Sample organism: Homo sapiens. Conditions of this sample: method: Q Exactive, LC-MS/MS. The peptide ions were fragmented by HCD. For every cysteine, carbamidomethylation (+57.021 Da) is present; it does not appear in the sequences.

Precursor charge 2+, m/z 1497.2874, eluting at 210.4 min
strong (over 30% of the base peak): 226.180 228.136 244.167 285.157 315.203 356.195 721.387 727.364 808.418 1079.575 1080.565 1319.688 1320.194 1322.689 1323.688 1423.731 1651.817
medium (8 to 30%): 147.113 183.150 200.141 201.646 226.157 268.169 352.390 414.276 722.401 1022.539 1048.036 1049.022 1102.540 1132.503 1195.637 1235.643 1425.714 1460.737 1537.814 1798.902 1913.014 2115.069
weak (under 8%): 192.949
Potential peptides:
- NLGAPIGSGLSDLFDLTSGVGTLSGSYVAPK: 0.99
Modifications: none
Formula: C133H213N33O45
Intensity explained: 72%
Residues whose order the peaks leave open: N1-L2, P5-L13, F14-L16, G19-V20, T22-L23, G25-Y27
Assigned peaks:
y1 147.113
y2 244.167
y3 315.203
y4 414.276
y7 721.387
y8 808.418
y10 1022.539
y11 1079.575
y13 1235.643
y14 1322.689
y15 1423.731
y18 1798.902
y27^2+ 1319.688
b2 228.136
b3 285.157
b4 356.195
b13 1195.637
y2-18 226.157
y21-17^2+ 1049.022
a2 200.141
y27^2+ iso1 1320.194
y14 iso1 1323.688